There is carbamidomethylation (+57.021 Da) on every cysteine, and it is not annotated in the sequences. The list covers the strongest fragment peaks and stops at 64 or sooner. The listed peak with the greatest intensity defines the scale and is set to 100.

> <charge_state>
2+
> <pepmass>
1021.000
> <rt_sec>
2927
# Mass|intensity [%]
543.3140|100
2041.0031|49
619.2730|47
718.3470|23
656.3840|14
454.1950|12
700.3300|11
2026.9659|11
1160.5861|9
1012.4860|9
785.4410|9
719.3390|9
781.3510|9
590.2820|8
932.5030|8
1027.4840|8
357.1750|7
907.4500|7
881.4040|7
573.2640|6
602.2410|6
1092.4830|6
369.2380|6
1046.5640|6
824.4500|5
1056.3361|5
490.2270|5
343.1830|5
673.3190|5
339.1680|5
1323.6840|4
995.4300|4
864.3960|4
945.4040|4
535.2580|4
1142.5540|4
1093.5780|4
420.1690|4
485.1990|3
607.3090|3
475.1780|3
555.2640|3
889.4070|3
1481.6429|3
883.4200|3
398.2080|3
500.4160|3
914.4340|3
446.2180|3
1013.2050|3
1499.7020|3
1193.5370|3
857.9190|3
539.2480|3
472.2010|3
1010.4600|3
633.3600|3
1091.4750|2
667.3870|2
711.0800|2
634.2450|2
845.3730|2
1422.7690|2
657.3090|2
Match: EVQDFVYNNFEIPADLK
Posterior probability: 99%
Modified residues: none
Formula: C94H137N21O30
Monoisotopic mass: 2039.9840 Da
Explained intensity: 65%
Cleavages seen: 9 of 16
Order not fixed by the main ion series: E1-Q3, E11-I12, P13-K17
Interpreted peaks:
543.3140,y5
785.4410,y7 +EI
932.5030,y8 +F
1046.5640,y9 +N
1160.5861,y10 +N
1323.6840,y11 +Y
357.1750,b3 +EVQ
472.2010,b4 +D
619.2730,b5 +F
718.3470,b6 +V
881.4040,b7 +Y
995.4300,b8 +N
339.1680,b3-H2O
454.1950,b4-H2O
602.2410,b5-NH3
700.3300,b6-H2O
1091.4750,b9-H2O
1092.4830,b9-NH3
1481.6429,b12-NH3
1012.4860,precursor-NH3^2+
2041.0031,precursor
490.2270,internal VQDF

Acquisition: The sample comes from Flavobacterium johnsoniae. enzyme=trypsin. Data were collected on timsTOF Pro.